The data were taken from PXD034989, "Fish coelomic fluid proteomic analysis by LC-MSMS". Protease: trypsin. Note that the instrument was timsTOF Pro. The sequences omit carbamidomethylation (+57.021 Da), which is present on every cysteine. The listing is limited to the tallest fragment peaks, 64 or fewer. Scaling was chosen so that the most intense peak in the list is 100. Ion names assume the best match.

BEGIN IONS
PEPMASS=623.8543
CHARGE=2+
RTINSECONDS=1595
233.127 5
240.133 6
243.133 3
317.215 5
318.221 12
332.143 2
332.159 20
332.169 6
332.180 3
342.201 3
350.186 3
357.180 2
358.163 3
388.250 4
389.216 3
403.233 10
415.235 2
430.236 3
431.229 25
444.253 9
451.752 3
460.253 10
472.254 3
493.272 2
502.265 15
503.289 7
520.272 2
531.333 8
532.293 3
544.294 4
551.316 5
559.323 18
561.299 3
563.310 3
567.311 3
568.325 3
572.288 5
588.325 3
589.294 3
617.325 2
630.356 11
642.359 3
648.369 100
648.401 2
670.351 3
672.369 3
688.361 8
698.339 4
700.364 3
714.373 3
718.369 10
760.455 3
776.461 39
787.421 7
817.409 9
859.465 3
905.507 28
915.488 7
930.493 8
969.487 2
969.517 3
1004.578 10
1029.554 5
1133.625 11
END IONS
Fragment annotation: 243.133: b2, 317.215: y3, 332.159: PYA internal, 342.201: b3, 358.163: EVE internal, 388.250: y4, 389.216: KPY internal, 430.236: b7++, 431.229: PYAV internal, 444.253: y8-H2O++, 460.253: KPYA internal, 502.265: PYAVA internal, 551.316: y5, 567.311: y10++, 648.369: y6, 776.461: y7, 859.465: b7, 905.507: y8, 930.493: b8, 1004.578: y9, 1029.554: b9, 1133.625: y10
Plausible peptides: {"IEVEKPYAVAK": "99%"}
Chemical formula: C58H95N13O17
Share of listed intensity explained: 61%
Cleavages seen: 9 of 10
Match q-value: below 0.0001
Protein match: Peptidyl-prolyl cis-trans isomerase (LOC113043173, A0A6P6JEI0)
Position in protein: 226-236
Precursor neutral mass: 1245.694 Da